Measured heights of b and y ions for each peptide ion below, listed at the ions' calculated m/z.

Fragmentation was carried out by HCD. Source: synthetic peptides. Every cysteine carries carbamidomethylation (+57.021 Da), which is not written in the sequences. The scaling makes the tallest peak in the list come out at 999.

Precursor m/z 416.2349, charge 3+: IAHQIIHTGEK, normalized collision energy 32
peak 147.113 999 <y1>
peak 434.225 614 <y4>
peak 531.788 549 <y9(2+)>
peak 571.283 498 <y5>
peak 797.452 454 <y7>
peak 450.246 424 <b4>
peak 925.510 413 <y8>
peak 563.330 379 <b5>
peak 567.307 366 <y10(2+)>
peak 322.187 210 <b3>
peak 684.367 192 <y6>
peak 333.177 163 <y3>
peak 185.128 145 <b2>

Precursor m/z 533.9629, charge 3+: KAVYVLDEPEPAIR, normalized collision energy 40
peak 456.293 999 <y4>
peak 682.388 409 <y6>
peak 561.340 237 <b5>
peak 175.119 159 <y1>
peak 462.271 116 <b4>
peak 228.650 108 <y4(2+)>
peak 299.208 105 <b3>
peak 789.451 102 <b7>
peak 585.336 102 <y5>
peak 359.240 88 <y3>
peak 341.698 69 <y6(2+)>
peak 918.493 52 <b8>
peak 674.424 52 <b6>
peak 288.203 43 <y2>
peak 926.458 37 <y8>
peak 811.431 35 <y7>
peak 200.139 15 <b2>
peak 1039.542 4 <y9>

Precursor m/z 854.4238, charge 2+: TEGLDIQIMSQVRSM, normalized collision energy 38
peak 1079.534 999 <y9>
peak 838.391 780 <y7>
peak 951.475 728 <y8>
peak 288.119 664 <b3>
peak 231.098 644 <b2>
peak 707.350 468 <y6>
peak 1307.645 447 <y11>
peak 1192.618 414 <y10>
peak 516.230 210 <b5>
peak 393.191 197 <y3>
peak 492.260 144 <y4>
peak 1477.750 136 <y13>
peak 620.318 89 <y5>
peak 401.203 75 <b4>
peak 739.379 34 <y13(2+)>

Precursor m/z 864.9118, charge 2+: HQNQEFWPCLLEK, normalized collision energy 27
peak 759.407 999 <y6>
peak 970.417 889 <b7>
peak 266.125 723 <b2>
peak 147.113 459 <y1>
peak 1463.699 427 <y11>
peak 784.337 370 <b6>
peak 637.269 300 <b5>
peak 1221.597 276 <y9>
peak 276.155 264 <y2>
peak 508.226 262 <b4>
peak 389.239 253 <y3>
peak 380.168 216 <b3>

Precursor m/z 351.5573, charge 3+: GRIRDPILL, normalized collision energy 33
peak 299.675 999 <b5(2+)>
peak 132.102 262 <y1>
peak 404.743 229 <b7(2+)>
peak 348.201 227 <b6(2+)>
peak 242.161 61 <b4(2+)>
peak 598.342 50 <b5>
peak 245.186 36 <y2>
peak 695.395 32 <b6>
peak 214.130 29 <b2>
peak 808.479 28 <b7>
peak 461.285 26 <b8(2+)>
peak 483.315 23 <b4>
peak 327.214 11 <b3>

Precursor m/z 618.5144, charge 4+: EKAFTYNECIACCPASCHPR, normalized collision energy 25
peak 608.244 999 <y10(2+)>
peak 664.786 527 <y11(2+)>
peak 744.802 385 <y12(2+)>
peak 572.726 376 <y9(2+)>
peak 824.383 267 <y7>
peak 492.711 226 <y8(2+)>
peak 809.323 142 <y13(2+)>
peak 272.172 113 <y2>
peak 412.695 96 <y7(2+)>
peak 656.293 90 <y5>
peak 496.870 85 <y12(3+)>
peak 405.832 78 <y10(3+)>
peak 866.345 77 <y14(2+)>
peak 572.242 72 <b9(2+)>
peak 984.414 71 <y8>
peak 740.361 61 <b6>
peak 854.404 59 <b7>
peak 443.527 55 <y11(3+)>
peak 492.227 54 <b8(2+)>
peak 983.447 54 <b8>
peak 476.250 50 <b4>
peak 577.899 48 <y14(3+)>
peak 1143.478 45 <b9>
peak 409.231 43 <y3>
peak 382.153 40 <y9(3+)>
peak 577.298 35 <b5>
peak 569.261 33 <y4>
peak 539.884 28 <y13(3+)>
peak 258.145 27 <b2>
peak 632.253 25 <y15(3+)>
peak 665.936 23 <y16(3+)>
peak 727.330 22 <y6>
peak 329.182 19 <b3>
peak 628.784 18 <b10(2+)>

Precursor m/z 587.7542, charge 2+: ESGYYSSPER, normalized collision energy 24
peak 575.278 999 <y5>
peak 738.342 914 <y6>
peak 488.246 356 <y4>
peak 401.214 293 <y3>
peak 958.427 233 <y8>
peak 437.167 84 <b4>
peak 217.082 83 <b2>
peak 901.405 83 <y7>
peak 274.103 76 <b3>
peak 369.674 49 <y6(2+)>
peak 600.230 38 <b5>
peak 175.119 34 <y1>
peak 451.206 31 <y7(2+)>
peak 523.233 24 <y9(2+)>
peak 1045.458 24 <y9>
peak 479.717 19 <y8(2+)>
peak 304.162 11 <y2>
peak 687.262 10 <b6>
peak 774.294 4 <b7>

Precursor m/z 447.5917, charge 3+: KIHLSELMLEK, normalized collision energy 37
peak 147.113 999 <y1>
peak 389.239 844 <y3>
peak 276.155 797 <y2>
peak 520.280 681 <y4>
peak 379.245 611 <b3>
peak 633.364 269 <y5>
peak 708.404 246 <b6>
peak 821.488 202 <b7>
peak 849.439 163 <y7>
peak 492.329 106 <b4>
peak 411.248 105 <b7(2+)>
peak 242.186 83 <b2>
peak 762.407 77 <y6>
peak 952.528 70 <b8>
peak 354.706 68 <b6(2+)>
peak 579.361 62 <b5>
peak 550.294 45 <y9(2+)>
peak 190.126 40 <b3(2+)>
peak 962.523 38 <y8>

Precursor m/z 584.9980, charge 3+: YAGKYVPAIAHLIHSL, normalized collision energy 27
peak 536.319 999 <y10(2+)>
peak 219.134 678 <y2>
peak 850.446 599 <b8>
peak 699.401 531 <b13(2+)>
peak 767.930 531 <b14(2+)>
peak 642.859 496 <b12(2+)>
peak 719.420 483 <y6>
peak 759.943 459 <y14(2+)>
peak 110.071 448 <imm(H)>
peak 586.317 442 <b11(2+)>
peak 360.214 414 <y6(2+)>
peak 235.108 391 <b2>
peak 790.457 390 <y7>
peak 667.385 376 <y12(2+)>
peak 682.356 354 <b6>
peak 356.193 342 <y3>
peak 395.732 341 <y7(2+)>
peak 582.361 320 <y5>
peak 1071.631 307 <y10>
peak 585.853 293 <y11(2+)>
peak 469.277 269 <y4>
peak 1034.567 210 <b10>
peak 452.274 170 <y8(2+)>
peak 482.269 163 <b9(2+)>
peak 963.530 161 <b9>
peak 132.102 151 <y1>
peak 425.727 150 <b8(2+)>
peak 235.142 136 <y4(2+)>
peak 420.224 127 <b4>
peak 583.287 127 <b5>
peak 390.208 123 <b7(2+)>
peak 795.462 110 <y15(2+)>
peak 903.541 102 <y8>
peak 292.129 84 <b3>
peak 731.432 81 <y13(2+)>
peak 517.787 69 <b10(2+)>
peak 974.578 64 <y9>
peak 811.446 43 <b15(2+)>
peak 1397.794 35 <b13>
peak 1170.699 34 <y11>
peak 487.793 19 <y9(2+)>
peak 341.682 15 <b6(2+)>

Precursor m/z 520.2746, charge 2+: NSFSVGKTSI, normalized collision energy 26
peak 691.398 999 <y7>
peak 505.298 638 <y5>
peak 838.467 587 <y8>
peak 202.082 452 <b2>
peak 349.151 384 <b3>
peak 604.366 379 <y6>
peak 219.134 102 <y2>
peak 132.102 95 <y1>
peak 908.447 95 <b9>
peak 436.183 88 <b4>
peak 821.415 82 <b8>
peak 419.737 74 <y8(2+)>
peak 925.499 52 <y9>
peak 448.277 52 <y4>
peak 320.182 43 <y3>
peak 463.253 22 <y9(2+)>
peak 535.251 18 <b5>
peak 720.367 14 <b7>
peak 346.203 14 <y7(2+)>

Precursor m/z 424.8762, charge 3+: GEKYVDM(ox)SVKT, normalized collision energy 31
peak 248.160 999 <y2>
peak 478.230 704 <b4>
peak 434.261 400 <y4>
peak 120.066 362 <y1>
peak 692.325 269 <b6>
peak 577.298 240 <b5>
peak 187.071 240 <b2>
peak 347.229 218 <y3>
peak 315.166 206 <b3>
peak 581.296 172 <y5>
peak 696.323 126 <y6>
peak 795.392 58 <y7>
peak 543.779 45 <y9(2+)>
peak 346.666 43 <b6(2+)>
peak 958.455 35 <y8>
peak 291.152 29 <y5(2+)>
peak 174.118 22 <y3(2+)>
peak 348.665 16 <y6(2+)>

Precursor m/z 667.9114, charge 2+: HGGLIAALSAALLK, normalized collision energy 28
peak 195.088 999 <b2>
peak 365.193 990 <b4>
peak 857.545 946 <y9>
peak 478.277 877 <b5>
peak 481.775 754 <b11(2+)>
peak 970.630 678 <y10>
peak 1197.757 621 <y13>
peak 1140.735 600 <y12>
peak 962.542 484 <b11>
peak 260.197 410 <y2>
peak 1075.626 398 <b12>
peak 538.317 368 <b12(2+)>
peak 786.508 356 <y8>
peak 549.314 294 <b6>
peak 147.113 280 <y1>
peak 620.352 261 <b7>
peak 602.387 246 <y6>
peak 446.256 225 <b10(2+)>
peak 1188.710 212 <b13>
peak 252.109 180 <b3>
peak 733.436 169 <b8>
peak 373.281 160 <y3>
peak 715.471 159 <y7>
peak 1083.714 116 <y11>
peak 444.318 106 <y4>
peak 515.355 91 <y5>
peak 891.505 78 <b10>
peak 820.468 73 <b9>
peak 594.859 66 <b13(2+)>
peak 410.737 32 <b9(2+)>
peak 599.382 24 <y13(2+)>

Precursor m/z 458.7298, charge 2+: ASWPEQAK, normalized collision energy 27
peak 699.310 999 <b6>
peak 770.347 614 <b7>
peak 218.150 582 <y2>
peak 147.113 445 <y1>
peak 346.208 33 <y3>

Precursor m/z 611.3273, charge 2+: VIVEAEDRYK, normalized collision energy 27
peak 505.251 999 <y8(2+)>
peak 1009.495 956 <y8>
peak 213.160 770 <b2>
peak 910.427 543 <y7>
peak 781.384 407 <y6>
peak 561.793 273 <y9(2+)>
peak 710.347 175 <y5>
peak 312.228 160 <b3>
peak 466.277 159 <y3>
peak 581.304 105 <y4>
peak 455.717 88 <y7(2+)>
peak 441.271 70 <b4>
peak 1075.542 51 <b9>
peak 756.377 48 <b7>
peak 147.113 41 <y1>
peak 912.479 37 <b8>
peak 512.308 35 <b5>
peak 391.196 32 <y6(2+)>
peak 1122.579 29 <y9>
peak 310.176 28 <y2>
peak 641.350 17 <b6>
peak 456.743 11 <b8(2+)>